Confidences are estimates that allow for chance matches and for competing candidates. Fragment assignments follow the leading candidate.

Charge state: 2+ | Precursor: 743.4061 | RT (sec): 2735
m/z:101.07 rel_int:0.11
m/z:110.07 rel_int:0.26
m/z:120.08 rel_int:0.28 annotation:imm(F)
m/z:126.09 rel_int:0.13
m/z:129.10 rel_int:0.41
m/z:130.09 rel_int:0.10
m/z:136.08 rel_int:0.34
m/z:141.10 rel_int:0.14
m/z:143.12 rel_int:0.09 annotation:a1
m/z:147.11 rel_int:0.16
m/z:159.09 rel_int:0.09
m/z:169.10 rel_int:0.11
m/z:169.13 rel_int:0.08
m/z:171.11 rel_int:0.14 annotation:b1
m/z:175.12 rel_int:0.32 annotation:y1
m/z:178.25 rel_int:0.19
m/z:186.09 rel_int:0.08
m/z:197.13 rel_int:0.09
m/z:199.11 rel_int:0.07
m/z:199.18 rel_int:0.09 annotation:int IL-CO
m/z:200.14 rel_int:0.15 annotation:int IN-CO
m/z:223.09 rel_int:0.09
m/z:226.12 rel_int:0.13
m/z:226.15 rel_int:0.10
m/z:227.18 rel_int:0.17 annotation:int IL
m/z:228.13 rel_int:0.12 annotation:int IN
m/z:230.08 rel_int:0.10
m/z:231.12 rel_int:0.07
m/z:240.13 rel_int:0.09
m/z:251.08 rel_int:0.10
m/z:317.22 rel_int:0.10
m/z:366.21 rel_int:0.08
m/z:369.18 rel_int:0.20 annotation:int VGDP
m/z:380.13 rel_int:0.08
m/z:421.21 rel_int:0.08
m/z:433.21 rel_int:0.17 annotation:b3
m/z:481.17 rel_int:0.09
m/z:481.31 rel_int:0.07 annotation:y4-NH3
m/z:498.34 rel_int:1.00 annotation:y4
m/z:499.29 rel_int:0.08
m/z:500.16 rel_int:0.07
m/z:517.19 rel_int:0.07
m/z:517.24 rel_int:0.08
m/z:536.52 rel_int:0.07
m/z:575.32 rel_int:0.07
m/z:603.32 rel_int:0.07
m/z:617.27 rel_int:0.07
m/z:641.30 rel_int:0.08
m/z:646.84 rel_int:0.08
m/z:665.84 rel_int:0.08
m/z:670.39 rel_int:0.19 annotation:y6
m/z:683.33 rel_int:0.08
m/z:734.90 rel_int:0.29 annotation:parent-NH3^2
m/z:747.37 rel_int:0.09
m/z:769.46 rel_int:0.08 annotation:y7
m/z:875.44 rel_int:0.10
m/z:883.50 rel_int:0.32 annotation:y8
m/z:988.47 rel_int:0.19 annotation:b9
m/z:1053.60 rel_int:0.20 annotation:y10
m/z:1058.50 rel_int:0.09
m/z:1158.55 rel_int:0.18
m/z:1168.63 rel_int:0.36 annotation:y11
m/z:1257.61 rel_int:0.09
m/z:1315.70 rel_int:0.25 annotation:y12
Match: [+42.0106]-KFDGINVGDPILR
Reliability: 90%
Modifications: acetylation on the N-terminus | Bonds covered: 8 of 12 | Precursor neutral mass: 1484.798 Da | Residues the ladder does not order: G4-I5, G8-D9, P10-L12

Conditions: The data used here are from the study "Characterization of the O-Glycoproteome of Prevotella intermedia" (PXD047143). Derived from Prevotella intermedia ATCC 25611 = DSM 20706. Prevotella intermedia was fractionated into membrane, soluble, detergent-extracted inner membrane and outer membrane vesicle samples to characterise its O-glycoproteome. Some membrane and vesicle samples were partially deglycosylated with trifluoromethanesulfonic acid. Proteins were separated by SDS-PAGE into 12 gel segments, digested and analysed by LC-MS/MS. Recorded for this sample: strain: ATCC 25611. Digestion: trypsin. Instrument | Orbitrap Fusion Lumos.